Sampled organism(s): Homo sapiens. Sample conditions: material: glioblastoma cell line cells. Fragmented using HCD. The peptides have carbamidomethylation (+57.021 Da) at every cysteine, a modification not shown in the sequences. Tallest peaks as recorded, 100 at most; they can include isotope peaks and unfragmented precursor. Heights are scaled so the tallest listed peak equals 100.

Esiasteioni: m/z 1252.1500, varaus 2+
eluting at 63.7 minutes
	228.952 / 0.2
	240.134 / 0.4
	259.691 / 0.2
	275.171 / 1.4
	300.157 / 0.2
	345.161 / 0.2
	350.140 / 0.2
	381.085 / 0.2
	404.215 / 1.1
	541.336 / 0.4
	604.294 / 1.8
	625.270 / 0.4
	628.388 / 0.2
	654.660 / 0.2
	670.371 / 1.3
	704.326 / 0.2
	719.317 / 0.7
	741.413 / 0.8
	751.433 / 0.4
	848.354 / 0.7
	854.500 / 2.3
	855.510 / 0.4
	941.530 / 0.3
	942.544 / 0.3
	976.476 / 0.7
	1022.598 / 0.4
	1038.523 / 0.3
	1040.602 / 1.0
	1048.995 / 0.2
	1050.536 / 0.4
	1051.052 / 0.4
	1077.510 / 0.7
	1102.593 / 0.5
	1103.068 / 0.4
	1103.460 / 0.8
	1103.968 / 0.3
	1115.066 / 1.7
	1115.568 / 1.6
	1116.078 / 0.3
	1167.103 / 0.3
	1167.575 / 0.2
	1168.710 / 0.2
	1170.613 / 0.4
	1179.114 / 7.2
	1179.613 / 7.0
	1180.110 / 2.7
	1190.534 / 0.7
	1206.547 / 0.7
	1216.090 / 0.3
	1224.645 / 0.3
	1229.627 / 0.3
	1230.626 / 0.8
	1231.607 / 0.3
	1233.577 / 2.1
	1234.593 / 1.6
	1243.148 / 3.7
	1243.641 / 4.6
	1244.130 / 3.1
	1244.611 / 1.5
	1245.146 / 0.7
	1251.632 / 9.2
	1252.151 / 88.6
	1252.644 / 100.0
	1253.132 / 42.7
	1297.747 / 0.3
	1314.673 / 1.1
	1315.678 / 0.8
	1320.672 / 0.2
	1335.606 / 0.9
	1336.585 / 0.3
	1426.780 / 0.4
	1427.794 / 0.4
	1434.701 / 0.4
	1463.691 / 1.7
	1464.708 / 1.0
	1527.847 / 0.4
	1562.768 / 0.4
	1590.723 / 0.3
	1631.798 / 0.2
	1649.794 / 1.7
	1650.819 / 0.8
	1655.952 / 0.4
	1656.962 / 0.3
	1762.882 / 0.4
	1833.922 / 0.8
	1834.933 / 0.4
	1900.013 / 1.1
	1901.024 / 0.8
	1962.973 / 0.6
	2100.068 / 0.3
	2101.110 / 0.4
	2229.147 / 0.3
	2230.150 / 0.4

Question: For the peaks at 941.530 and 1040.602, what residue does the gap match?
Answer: The difference is 99.072, which corresponds to valine (V), residue mass 99.068.

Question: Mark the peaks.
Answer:
- y2+, 275.171
- y3+, 404.215
- y5+, 604.294
- y6+, 719.317
- y7+, 848.354
- y8+, 976.476
- y9+, 1077.510
- y10+, 1206.547
- y11+, 1335.606
- y12+, 1463.691
- y13+, 1562.768
- y14+, 1649.794
- y15+, 1762.882
- y16+, 1833.922
- y17+, 1962.973
- y18++, 1038.523
- y19++, 1102.593
- y20++, 1167.103
- b3+, 300.157
- b5+, 541.336
- b6+, 670.371
- b7+, 741.413
- b8+, 854.500
- b9+, 941.530
- b10+, 1040.602
- b11+, 1168.710
- b12+, 1297.747
- b13+, 1426.780
- b14+, 1527.847
- b15+, 1655.952
- b17+, 1900.013
- b19+, 2100.068
- b19++, 1050.536
- b20+, 2229.147
- b20++, 1115.066
- b21++, 1179.114
- y14-H2O+, 1631.798
- b10-H2O+, 1022.598
- b21-NH3++, 1170.613
- precursor-H2O++, 1243.148
- precursor++, 1252.151
- b8+ M+1, 855.510
- b20++ M+1, 1115.568
- b20++ M+2, 1116.078
- b21++ M+1, 1179.613
- b21++ M+2, 1180.110
- precursor-H2O++ M+1, 1243.641
- precursor++ M+1, 1252.644
- b13+ M+1, 1427.794
- b15+ M+1, 1656.962
- y16+ M+1, 1834.933
- b17+ M+1, 1901.024
- b20+ M+1, 2230.150

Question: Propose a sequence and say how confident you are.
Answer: VAEKLEALSVKEETKEDAEEKQ
Match confidence: 0.99

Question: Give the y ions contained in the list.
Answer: y2, y3, y5, y6, y7, y8, y9, y10, y11, y12, y13, y14, y15, y16, y17, y18, y19 and y20.